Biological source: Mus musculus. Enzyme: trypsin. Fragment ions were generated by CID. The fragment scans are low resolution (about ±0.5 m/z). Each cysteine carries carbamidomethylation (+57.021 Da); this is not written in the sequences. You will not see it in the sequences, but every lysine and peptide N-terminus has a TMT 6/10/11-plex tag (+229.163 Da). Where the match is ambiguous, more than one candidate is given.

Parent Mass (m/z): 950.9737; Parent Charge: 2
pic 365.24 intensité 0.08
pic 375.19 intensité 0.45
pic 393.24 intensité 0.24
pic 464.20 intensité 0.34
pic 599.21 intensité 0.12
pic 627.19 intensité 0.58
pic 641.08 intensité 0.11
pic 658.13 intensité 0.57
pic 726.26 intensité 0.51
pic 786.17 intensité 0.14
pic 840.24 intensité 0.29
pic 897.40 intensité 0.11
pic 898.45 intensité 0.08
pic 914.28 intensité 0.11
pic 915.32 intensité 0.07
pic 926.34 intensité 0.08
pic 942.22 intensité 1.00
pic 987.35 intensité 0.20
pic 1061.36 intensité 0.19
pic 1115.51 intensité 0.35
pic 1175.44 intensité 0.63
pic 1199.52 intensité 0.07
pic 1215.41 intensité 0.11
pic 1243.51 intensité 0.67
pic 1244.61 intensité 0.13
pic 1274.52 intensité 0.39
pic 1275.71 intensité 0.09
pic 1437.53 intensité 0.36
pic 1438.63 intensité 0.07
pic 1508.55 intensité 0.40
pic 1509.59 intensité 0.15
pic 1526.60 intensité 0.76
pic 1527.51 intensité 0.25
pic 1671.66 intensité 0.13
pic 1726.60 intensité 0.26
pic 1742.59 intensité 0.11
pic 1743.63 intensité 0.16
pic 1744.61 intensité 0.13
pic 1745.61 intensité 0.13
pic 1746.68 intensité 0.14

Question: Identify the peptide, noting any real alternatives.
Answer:
1) YAYVNFQQPADAER (confidence 99%)

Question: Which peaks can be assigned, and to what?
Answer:
* 365.24 = a1
* 375.19 = y3
* 393.24 = b1
* 464.20 = b2
* 599.21 = a3
* 627.19 = b3
* 641.08 = y6-NH3
* 658.13 = y6
* 726.26 = b4
* 786.17 = y7
* 840.24 = b5
* 914.28 = y8
* 915.32 = y8 isotope
* 942.22 = precursor-H2O++
* 987.35 = b6
* 1061.36 = y9
* 1115.51 = b7
* 1175.44 = y10
* 1215.41 = a8
* 1243.51 = b8
* 1244.61 = b8 isotope
* 1274.52 = y11
* 1275.71 = y11 isotope
* 1437.53 = y12
* 1438.63 = y12 isotope
* 1508.55 = y13
* 1526.60 = b11
* 1527.51 = b11 isotope
* 1726.60 = b13

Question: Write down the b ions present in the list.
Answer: b1, b2, b3, b4, b5, b6, b7, b8, b11 and b13.